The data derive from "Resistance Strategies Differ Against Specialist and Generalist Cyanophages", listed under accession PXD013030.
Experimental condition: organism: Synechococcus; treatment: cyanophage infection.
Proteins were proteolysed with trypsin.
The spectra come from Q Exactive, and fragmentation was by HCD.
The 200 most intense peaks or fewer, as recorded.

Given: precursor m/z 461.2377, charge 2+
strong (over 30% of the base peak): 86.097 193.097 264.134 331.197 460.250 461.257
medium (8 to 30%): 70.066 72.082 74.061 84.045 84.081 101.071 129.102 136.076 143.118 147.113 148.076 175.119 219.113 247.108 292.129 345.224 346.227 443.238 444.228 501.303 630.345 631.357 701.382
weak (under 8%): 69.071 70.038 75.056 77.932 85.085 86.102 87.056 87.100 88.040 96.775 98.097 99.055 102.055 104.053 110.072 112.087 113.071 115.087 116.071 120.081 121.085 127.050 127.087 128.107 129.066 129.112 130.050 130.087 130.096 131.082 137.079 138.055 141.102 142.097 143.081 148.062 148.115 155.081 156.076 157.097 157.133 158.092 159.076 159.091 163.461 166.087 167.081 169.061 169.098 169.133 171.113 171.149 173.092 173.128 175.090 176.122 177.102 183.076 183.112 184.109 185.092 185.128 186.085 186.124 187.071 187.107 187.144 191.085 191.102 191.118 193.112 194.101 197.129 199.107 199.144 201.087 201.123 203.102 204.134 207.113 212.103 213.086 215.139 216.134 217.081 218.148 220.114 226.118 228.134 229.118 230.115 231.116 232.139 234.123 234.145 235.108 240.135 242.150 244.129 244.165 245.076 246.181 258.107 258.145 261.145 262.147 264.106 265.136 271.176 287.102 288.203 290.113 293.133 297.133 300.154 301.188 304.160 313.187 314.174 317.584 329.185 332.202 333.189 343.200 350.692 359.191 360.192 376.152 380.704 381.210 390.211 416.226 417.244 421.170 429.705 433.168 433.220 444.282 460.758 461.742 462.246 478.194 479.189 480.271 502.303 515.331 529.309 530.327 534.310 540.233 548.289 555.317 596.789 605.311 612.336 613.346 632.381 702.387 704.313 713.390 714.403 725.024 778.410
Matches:
#1 (cam)-YAEGLPSK, 90%
Monoisotopic mass: 920.4603 Da; Intensity explained: 49%; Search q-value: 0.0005; Measured neutral mass: 920.461 Da
Annotation:
70.066 → immonium P
84.045 → immonium E-18
84.081 → immonium K-17
85.085 → immonium K-17 13C
86.097 → immonium L/I
87.100 → immonium L/I 13C
102.055 → immonium E
129.102 → y(1)-18
130.087 → y(1)-17
136.076 → immonium Y
137.079 → immonium Y 13C
143.118 → int GL-28
147.113 → y(1)
148.115 → y(1) 13C
157.097 → int PS-28
159.076 → int EG-28
167.081 → int PS-18
169.061 → int EG-18
171.113 → int GL
173.092 → int AE-28
183.076 → int AE-18
185.092 → int PS
187.071 → int EG
193.097 → a(1)
194.101 → a(1) 13C
201.087 → int AE
216.134 → y(2)-18
234.145 → y(2)
242.150 → y(5)-18^2+
258.107 → int AEG
264.134 → a(2)
265.136 → a(2) 13C
292.129 → b(2)
293.133 → b(2) 13C
300.154 → int EGL
313.187 → y(3)-18
314.174 → y(3)-17
331.197 → y(3)
332.202 → y(3) 13C
421.170 → b(3)
444.282 → y(4)
478.194 → b(4)
501.303 → y(5)
502.303 → y(5) 13C
612.336 → y(6)-18
630.345 → y(6)
701.382 → y(7)
702.387 → y(7) 13C